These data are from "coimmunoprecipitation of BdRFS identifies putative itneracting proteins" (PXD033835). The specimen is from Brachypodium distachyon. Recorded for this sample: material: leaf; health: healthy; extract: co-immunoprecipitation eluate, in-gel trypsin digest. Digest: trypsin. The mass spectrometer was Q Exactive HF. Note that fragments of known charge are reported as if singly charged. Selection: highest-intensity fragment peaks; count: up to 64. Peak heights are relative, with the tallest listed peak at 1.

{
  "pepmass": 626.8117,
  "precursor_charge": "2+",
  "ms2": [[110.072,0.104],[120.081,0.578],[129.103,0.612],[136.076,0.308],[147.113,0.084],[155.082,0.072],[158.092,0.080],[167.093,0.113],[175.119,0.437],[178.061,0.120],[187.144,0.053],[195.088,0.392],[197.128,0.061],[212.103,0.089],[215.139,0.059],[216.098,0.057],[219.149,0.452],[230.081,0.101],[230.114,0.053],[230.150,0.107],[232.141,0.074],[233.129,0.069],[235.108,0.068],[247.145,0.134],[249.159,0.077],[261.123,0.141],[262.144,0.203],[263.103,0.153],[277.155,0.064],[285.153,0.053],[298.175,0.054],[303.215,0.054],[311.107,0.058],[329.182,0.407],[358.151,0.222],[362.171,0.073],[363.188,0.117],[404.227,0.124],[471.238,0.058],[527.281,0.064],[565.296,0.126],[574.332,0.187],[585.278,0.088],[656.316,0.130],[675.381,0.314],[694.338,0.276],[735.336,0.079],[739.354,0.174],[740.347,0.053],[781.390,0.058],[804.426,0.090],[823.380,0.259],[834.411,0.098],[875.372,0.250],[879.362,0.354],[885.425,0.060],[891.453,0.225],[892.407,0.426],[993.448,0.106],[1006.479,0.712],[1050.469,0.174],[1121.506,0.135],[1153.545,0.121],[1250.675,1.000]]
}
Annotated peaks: 120.08 is imm(F) | 158.09 is y1-17 | 175.12 is y1 | 219.15 is a2 | 247.15 is b2 | 362.17 is b3 | 404.23 is y3 | 574.33 is y5 | 675.38 is y6 | 804.43 is y7 | 891.45 is y8 | 1006.48 is y9 | 1153.55 is y10
Interpretation: VFDSETGITQR
Certainty: very strong, 99%
Monoisotopic mass: 1251.6095 Da | Share of listed intensity explained: 30% | Backbone bonds with an ion: 8 of 10 | Precursor neutral mass: 1251.609 Da | Residues whose order the peaks leave open: G7-I8, T9-Q10